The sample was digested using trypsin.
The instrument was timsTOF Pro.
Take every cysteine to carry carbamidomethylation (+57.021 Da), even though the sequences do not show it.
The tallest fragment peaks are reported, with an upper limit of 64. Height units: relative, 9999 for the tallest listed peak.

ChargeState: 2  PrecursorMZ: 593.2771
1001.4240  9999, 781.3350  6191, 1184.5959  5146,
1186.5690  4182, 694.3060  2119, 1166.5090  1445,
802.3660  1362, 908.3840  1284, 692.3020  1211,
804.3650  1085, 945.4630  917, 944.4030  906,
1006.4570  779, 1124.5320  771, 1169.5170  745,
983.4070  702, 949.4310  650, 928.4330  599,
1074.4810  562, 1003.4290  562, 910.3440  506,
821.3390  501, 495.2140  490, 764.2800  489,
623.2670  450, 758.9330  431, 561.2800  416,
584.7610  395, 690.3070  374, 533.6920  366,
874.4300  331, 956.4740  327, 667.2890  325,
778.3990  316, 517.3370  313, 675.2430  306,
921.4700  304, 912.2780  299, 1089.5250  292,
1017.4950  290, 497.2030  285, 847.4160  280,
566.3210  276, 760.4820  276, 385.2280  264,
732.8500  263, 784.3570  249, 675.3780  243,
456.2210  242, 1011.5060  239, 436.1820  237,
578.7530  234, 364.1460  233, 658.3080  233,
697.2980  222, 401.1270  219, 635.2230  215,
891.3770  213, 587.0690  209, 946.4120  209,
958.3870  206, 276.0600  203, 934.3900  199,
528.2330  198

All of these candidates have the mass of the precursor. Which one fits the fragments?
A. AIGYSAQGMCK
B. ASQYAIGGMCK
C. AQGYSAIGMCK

AIGYSAQGMCK, choice A. Matched b and y ions: 6 for A, 1 for B and 1 for C.

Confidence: 0.99
Fragment matches: y9+ 1001.42 | y7+ 781.34 | y6+ 694.31 | y8+ 944.40 | y9-H2O+ 983.41 | y4+ 495.21 | y5+ 623.27 | p-NH3++ 584.76